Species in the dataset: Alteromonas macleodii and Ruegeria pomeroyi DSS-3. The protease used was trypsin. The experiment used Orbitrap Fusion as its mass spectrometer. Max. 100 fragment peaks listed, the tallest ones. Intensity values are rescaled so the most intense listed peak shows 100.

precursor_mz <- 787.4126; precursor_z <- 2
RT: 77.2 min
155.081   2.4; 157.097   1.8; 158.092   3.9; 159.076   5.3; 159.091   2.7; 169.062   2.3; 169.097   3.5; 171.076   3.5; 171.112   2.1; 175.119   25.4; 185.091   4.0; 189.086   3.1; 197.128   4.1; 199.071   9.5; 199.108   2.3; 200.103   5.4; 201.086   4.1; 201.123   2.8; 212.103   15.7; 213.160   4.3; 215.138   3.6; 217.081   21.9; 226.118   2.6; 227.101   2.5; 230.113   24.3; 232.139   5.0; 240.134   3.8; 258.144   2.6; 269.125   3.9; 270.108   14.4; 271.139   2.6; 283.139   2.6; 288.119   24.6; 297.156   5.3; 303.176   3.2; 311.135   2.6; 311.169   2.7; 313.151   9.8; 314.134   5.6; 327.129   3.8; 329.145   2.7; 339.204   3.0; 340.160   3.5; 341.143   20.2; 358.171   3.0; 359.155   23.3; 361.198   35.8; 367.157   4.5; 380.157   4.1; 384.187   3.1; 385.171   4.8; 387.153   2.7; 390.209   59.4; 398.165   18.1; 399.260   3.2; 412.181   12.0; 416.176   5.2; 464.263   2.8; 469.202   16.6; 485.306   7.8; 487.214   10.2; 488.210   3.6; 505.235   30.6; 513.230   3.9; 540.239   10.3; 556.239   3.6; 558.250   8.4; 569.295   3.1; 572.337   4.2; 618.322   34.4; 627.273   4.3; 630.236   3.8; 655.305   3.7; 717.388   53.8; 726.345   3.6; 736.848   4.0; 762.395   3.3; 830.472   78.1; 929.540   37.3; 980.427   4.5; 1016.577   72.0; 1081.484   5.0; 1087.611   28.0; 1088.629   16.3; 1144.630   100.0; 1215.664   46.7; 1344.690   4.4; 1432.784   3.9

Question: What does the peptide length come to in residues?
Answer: 17 residues long.

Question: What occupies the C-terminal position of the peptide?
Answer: R (arginine).

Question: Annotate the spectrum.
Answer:
- 175.119: y(1) +R
- 232.139: y(2) +G
- 303.176: y(3) +A
- 390.209: y(4) +S
- 505.235: y(5) +D
- 618.322: y(6) +I
- 717.388: y(7) +V
- 830.472: y(8) +I
- 929.540: y(9) +V
- 1016.577: y(10) +S
- 1087.611: y(11) +A
- 1144.630: y(12) +G
- 1215.664: y(13) +A
- 230.113: b(3) +AAS
- 359.155: b(4) +E
- 487.214: b(6) +AG
- 558.250: b(7) +A
- 158.092: y(1)-NH3
- 488.210: y(5)-NH3
- 212.103: b(3)-H2O
- 341.143: b(4)-H2O
- 412.181: b(5)-H2O
- 469.202: b(6)-H2O
- 540.239: b(7)-H2O
- 627.273: b(8)-H2O
- 726.345: b(9)-H2O
- 159.076: internal AS
- 189.086: internal SE-CO
- 199.071: internal SE-H2O
- 200.103: internal AGA
- 201.086: internal EA
- 213.160: internal VI
- 217.081: internal SE
- 240.134: internal ASV-H2O
- 258.144: internal ASV
- 270.108: internal ASE-H2O
- 288.119: internal ASE
- 329.145: internal EAGA
- 399.260: internal SVIV

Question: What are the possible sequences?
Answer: AASEAGASVIVIDSAGR (99%)
Apparently also in the isolation window: TPDGGSDPSWSPLQK [z=2] - b(2) 199.108, b(3) 314.134, y(4) 485.306, y(5) 572.337, b(7) 630.236